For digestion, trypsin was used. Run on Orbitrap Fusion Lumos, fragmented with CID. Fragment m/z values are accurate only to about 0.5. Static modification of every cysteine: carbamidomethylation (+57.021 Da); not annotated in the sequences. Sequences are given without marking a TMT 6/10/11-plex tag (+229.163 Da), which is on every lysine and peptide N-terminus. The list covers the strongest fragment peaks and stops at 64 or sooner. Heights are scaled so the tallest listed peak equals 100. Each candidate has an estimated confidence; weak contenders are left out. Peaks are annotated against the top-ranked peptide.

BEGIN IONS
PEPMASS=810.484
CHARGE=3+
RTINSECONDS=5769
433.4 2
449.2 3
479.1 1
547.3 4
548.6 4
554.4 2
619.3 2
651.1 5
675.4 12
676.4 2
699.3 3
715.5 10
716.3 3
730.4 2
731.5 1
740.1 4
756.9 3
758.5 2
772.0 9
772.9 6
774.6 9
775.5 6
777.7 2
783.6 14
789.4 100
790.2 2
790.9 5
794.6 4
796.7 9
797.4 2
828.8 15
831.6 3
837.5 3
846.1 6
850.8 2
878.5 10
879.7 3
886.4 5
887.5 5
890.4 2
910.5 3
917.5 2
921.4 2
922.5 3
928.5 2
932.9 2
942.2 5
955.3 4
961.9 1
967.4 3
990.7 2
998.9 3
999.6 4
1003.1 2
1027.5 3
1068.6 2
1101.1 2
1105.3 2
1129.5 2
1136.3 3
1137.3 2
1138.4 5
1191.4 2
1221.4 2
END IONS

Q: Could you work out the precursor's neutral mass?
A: 2428.430 Da, found by subtracting 1.00728 from the m/z and multiplying the difference by 3.

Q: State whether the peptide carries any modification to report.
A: Yes, the peptide is modified: oxidation on M1.

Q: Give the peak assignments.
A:
m/z 433.4: y2+ +GK
m/z 547.3: y3+ +N
m/z 675.4: y4+ +Q
m/z 774.6: y5+ +V
m/z 651.1: b7++
m/z 715.5: b8++ +E
m/z 772.0: b9++ +I
m/z 828.8: b10++ +I
m/z 878.5: b11++ +V
m/z 942.2: b12++ +Q
m/z 676.4: y4+ isotope
m/z 775.5: y5+ isotope

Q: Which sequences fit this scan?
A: M(ox)LNKPIEEIIVQNGK
Chance of being right: 0.90
Not ruled out: MLNKP(ox)IEEIIVQNGK, probability 0.10
Too few site-determining ions to place the modification firmly.

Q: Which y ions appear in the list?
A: y2, y3, y4 and y5.

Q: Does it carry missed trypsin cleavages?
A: None.

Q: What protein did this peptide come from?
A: Rab GDP dissociation inhibitor beta (GDI2, P50395), residues 250 to 264.